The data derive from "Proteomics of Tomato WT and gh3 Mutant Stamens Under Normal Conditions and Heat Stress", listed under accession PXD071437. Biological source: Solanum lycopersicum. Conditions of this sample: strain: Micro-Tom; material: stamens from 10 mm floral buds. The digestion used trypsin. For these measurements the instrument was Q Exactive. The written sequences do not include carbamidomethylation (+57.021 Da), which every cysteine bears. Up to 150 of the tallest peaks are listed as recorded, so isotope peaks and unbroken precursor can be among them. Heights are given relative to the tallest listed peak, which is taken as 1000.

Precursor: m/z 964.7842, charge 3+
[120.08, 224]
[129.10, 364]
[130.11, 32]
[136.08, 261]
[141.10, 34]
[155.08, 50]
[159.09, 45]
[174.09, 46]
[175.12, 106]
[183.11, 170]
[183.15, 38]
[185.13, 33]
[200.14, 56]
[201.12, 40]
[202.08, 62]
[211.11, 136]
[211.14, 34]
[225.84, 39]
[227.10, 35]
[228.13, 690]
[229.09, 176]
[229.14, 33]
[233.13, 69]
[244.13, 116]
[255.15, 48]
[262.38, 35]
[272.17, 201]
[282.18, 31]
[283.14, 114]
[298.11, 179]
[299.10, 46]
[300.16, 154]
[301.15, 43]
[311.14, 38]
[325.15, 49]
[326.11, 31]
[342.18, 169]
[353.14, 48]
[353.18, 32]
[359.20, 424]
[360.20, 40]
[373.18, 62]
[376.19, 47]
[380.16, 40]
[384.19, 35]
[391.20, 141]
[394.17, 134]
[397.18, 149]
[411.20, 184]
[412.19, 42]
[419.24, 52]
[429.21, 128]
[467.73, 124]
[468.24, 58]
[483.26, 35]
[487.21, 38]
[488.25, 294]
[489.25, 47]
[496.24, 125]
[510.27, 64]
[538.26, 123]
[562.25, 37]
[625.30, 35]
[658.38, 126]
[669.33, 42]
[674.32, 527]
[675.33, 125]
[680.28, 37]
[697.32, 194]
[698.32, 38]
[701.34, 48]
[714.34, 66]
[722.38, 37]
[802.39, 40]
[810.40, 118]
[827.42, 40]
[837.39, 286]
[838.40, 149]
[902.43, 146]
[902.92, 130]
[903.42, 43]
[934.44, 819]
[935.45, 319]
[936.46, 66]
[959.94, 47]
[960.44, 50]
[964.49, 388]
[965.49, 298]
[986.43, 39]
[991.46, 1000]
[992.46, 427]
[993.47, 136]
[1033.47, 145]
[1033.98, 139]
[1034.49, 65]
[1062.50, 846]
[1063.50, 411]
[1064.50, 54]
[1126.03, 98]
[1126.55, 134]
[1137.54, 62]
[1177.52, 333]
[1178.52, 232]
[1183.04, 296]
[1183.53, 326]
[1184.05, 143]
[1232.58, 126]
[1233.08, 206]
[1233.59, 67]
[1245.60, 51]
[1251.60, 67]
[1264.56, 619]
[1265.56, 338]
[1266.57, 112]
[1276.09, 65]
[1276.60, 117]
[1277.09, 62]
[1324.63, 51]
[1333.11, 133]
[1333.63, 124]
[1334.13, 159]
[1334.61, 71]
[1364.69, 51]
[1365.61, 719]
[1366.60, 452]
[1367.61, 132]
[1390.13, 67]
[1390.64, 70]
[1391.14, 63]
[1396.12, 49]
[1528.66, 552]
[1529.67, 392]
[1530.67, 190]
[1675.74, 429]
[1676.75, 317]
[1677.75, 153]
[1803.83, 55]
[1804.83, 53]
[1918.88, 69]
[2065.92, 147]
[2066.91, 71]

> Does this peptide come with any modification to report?
None to report.

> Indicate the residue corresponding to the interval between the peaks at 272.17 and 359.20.
The spacing comes out at 87.03. That corresponds to serine (S), residue mass 87.03.

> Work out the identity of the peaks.
175.12 -> y1 +R, 272.17 -> y2 +P, 359.20 -> y3 +S, 488.25 -> y4 +E, 674.32 -> y5 +W, 837.39 -> y6 +Y, 934.44 -> y7 +P, 467.73 -> y7^2+, 991.46 -> y8 +G, 496.24 -> y8^2+, 1062.50 -> y9 +A, 1177.52 -> y10 +D, 1264.56 -> y11 +S, 1365.61 -> y12 +T, 1528.66 -> y13 +Y, 1675.74 -> y14 +F, 1803.83 -> y15 +K, 902.43 -> y15^2+, 1918.88 -> y16 +D, 959.94 -> y16^2+, 2065.92 -> y17 +F, 1033.47 -> y17^2+, 1183.04 -> y20^2+ +DAI, 1232.58 -> y21^2+ +V, 1276.09 -> y22^2+ +S, 1333.11 -> y23^2+ +N, 1390.13 -> y24^2+ +N, 228.13 -> b2 +IN, 342.18 -> b3 +N, 429.21 -> b4 +S, 714.34 -> b7 +VDA, 827.42 -> b8 +I, 1364.69 -> b12, 255.15 -> y2-NH3, 211.11 -> b2-NH3, 325.15 -> b3-NH3, 411.20 -> b4-H2O, 412.19 -> b4-NH3, 510.27 -> b5-H2O, 625.30 -> b6-H2O, 697.32 -> b7-NH3, 810.40 -> b8-NH3, 200.14 -> a2, 155.08 -> internal GP, 174.09 -> internal NS-CO, 185.13 -> internal AI, 202.08 -> internal NS, 229.09 -> internal NN, 244.13 -> internal DK, 283.14 -> internal FY-CO, 300.16 -> internal DAI, 311.14 -> internal FY, 376.19 -> internal IFD, 391.20 -> internal FDK, 538.26 -> internal FDKF, 120.08 -> immonium F, 136.08 -> immonium Y, 159.09 -> immonium W, 229.14 -> b2 isotope, 360.20 -> y3 isotope, 489.25 -> y4 isotope, 675.33 -> y5 isotope, 698.32 -> b7-NH3 isotope, 902.92 -> y15^2+ isotope, 903.42 -> y15^2+ 2nd isotope, 935.45 -> y7 isotope, 936.46 -> y7 2nd isotope, 960.44 -> y16^2+ isotope, 992.46 -> y8 isotope, 993.47 -> y8 2nd isotope, 1033.98 -> y17^2+ isotope, 1063.50 -> y9 isotope, 1064.50 -> y9 2nd isotope, 1178.52 -> y10 isotope, 1183.53 -> y20^2+ isotope, 1233.08 -> y21^2+ isotope, 1233.59 -> y21^2+ 2nd isotope, 1265.56 -> y11 isotope, 1266.57 -> y11 2nd isotope, 1276.60 -> y22^2+ isotope, 1366.60 -> y12 isotope, 1367.61 -> y12 2nd isotope, 1390.64 -> y24^2+ isotope, 1391.14 -> y24^2+ 2nd isotope, 1529.67 -> y13 isotope, 1530.67 -> y13 2nd isotope, 1676.75 -> y14 isotope, 1677.75 -> y14 2nd isotope, 1804.83 -> y15 isotope, 2066.91 -> y17 isotope

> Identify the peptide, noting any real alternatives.
INNSVDAIFDKFYTSDAGPYWESPR, probability 0.99